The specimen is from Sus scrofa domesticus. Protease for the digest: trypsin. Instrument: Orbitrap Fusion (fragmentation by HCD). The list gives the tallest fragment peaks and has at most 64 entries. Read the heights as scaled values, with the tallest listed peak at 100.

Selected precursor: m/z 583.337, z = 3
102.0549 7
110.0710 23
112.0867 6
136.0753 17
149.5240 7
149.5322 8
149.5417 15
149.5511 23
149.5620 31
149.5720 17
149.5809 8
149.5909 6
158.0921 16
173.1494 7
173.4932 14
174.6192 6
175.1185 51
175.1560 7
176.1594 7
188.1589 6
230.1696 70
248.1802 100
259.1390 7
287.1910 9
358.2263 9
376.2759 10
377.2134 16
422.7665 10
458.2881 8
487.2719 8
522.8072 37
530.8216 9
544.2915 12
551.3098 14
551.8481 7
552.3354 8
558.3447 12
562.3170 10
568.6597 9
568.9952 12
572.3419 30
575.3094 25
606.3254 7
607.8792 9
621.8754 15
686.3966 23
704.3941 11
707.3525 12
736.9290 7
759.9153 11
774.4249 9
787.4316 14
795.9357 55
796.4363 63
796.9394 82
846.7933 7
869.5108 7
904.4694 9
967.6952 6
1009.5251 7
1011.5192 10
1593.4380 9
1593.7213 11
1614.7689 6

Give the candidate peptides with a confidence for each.
(+229.16)-GAEK(+229.16)AEVVETTR 0.99

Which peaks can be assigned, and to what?
tag ion = 230.1696; y1 = 175.1185; b6²⁺ = 522.8072; b7²⁺ = 572.3419; b9²⁺ = 686.3966; y3 = 377.2134; y1-NH3 = 158.0921; b8²⁺ = 621.8754; internal-AEK(+229.16) = 558.3447; y6 = 704.3941; b4²⁺ = 422.7665; b2 = 358.2263; b1 = 287.1910; y8 = 904.4694; b5²⁺ = 458.2881; b3 = 487.2719; b10²⁺ = 736.9290; y2-NH3 = 259.1390; imm(E) = 102.0549; imm(R-NH3) = 112.0867

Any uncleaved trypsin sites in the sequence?
Count: 1. Location: after K4.